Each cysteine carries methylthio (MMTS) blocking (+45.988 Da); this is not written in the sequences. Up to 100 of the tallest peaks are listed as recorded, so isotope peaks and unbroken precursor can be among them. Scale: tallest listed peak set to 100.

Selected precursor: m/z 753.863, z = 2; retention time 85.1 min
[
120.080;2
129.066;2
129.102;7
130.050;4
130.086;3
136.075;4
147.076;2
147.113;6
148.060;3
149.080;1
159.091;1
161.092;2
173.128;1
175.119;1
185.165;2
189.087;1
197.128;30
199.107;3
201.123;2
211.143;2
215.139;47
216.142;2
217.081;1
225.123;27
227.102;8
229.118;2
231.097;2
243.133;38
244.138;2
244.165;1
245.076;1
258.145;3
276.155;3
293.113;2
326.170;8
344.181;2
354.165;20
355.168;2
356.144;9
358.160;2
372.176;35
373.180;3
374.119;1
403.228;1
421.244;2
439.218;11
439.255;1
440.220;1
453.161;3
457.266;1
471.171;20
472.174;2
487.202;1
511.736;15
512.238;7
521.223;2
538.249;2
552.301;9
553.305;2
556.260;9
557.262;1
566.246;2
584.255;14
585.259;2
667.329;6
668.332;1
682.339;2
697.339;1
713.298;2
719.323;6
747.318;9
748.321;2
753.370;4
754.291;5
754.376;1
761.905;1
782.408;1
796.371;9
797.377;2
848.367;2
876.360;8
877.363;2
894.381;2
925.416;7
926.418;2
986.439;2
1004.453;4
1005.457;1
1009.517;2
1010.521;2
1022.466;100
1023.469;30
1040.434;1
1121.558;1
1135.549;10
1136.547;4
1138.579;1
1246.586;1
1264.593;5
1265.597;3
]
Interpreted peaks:
147.113  y1 +K
276.155  y2 +E
439.218  y3 +Y
552.301  y4 +L
667.329  y5 +D
796.371  y6 +E
925.416  y7 +E
1022.466  y8 +P
511.736  y8(2+)
1135.549  y9 +I
1264.593  y10 +E
243.133  b2 +EL
372.176  b3 +E
129.102  y1-18
130.086  y1-17
258.145  y2-18
1004.453  y8-18
1246.586  y10-18
225.123  b2-18
354.165  b3-18
215.139  a2
344.181  a3
199.107  int PE-28
201.123  int DL-28
211.143  int IP
217.081  int ED-28
227.102  int PE
229.118  int DL
245.076  int ED
293.113  int YE
356.144  int PEE
358.160  int EDL
374.119  int EED
471.171  int PEED
487.202  int EEDL
521.223  int EDLY
584.255  int PEEDL
747.318  int PEEDLY
136.075  immonium Y
216.142  a2 M+1
244.138  b2 M+1
355.168  b3-18 M+1
373.180  b3 M+1
440.220  y3 M+1
472.174  int PEED M+1
512.238  y8(2+) M+1
553.305  y4 M+1
585.259  int PEEDL M+1
668.332  y5 M+1
748.321  int PEEDLY M+1
797.377  y6 M+1
926.418  y7 M+1
1005.457  y8-18 M+1
1023.469  y8 M+1
1136.547  y9 M+1
1265.597  y10 M+1
What it could be:
- ELEIPEEDLYEK: 0.99
Chemical formula: C67H103N13O26; Calculated monoisotopic mass: 1505.7137 Da; Bonds covered: 10 of 11; Precursor neutral mass: 1505.711 Da

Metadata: Sample species: Marchantia polymorpha. Digestion was done with trypsin. Spectra were recorded on Orbitrap Exploris 480 using HCD fragmentation.